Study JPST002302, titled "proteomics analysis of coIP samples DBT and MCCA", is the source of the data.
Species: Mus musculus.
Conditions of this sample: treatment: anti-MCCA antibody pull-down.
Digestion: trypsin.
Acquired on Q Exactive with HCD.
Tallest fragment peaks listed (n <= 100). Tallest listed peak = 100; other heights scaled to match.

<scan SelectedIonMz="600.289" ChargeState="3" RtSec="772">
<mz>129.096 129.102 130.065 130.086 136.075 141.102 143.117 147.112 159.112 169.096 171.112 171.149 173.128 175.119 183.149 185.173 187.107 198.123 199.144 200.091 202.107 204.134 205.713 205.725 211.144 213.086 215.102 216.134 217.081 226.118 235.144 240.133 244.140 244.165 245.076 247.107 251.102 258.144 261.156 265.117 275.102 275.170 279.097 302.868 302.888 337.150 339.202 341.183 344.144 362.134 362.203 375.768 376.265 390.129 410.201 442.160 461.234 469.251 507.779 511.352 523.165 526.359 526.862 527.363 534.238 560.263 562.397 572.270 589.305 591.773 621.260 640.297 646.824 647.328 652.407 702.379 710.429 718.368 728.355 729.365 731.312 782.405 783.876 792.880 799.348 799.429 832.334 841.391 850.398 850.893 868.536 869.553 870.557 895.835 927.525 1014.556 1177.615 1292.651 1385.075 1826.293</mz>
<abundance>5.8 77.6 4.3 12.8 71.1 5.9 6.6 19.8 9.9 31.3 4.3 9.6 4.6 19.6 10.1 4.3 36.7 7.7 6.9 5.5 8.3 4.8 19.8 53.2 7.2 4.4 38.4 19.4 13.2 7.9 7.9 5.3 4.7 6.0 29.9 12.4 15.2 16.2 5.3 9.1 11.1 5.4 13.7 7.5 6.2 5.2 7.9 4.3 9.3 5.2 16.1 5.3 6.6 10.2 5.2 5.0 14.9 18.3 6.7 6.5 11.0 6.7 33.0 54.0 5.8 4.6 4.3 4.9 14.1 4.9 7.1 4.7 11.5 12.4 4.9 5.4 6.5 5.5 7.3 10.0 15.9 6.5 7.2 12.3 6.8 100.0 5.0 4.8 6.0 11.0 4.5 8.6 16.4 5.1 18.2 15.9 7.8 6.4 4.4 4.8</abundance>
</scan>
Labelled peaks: {"y1": 147.112, "y2": 275.170, "y4": 461.234, "y6": 702.379, "y7": 799.429, "y8": 927.525, "y9": 1014.556, "y9(2+)": 507.779, "y10": 1177.615, "y11": 1292.651, "y11(2+)": 646.824, "y12(2+)": 728.355, "y13(2+)": 792.880, "y14(2+)": 850.398, "b2": 215.102, "b3": 344.144, "y1-18": 129.102, "y1-17": 130.086, "y2-17": 258.144, "y5-17": 572.270, "y7-17": 782.405, "y13-18(2+)": 783.876, "y14-18(2+)": 841.391, "a2": 187.107, "internal PIQ": 339.202, "internal YDY": 442.160, "internal DEYD": 523.165, "immonium Y": 136.075, "y11(2+)+i": 647.328, "y14(2+)+i": 850.893}
Sequences that fit:
- VDEYDYSKPIQGQ[Deamidated]QK - 0.90
- VDEYDYSKPIQGQQ[Deamidated]K - 0.05
Same sequence; the site is what is uncertain.
Modifications: deamidation on Q13
Formula: C79H119N19O29
Theoretical neutral mass: 1797.8421 Da
Intensity explained: 44%
Bond coverage: 12 of 14
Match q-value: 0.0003
Neutral mass: 1797.845 Da
Residues whose order the peaks leave open: I10-Q11, G12-Q13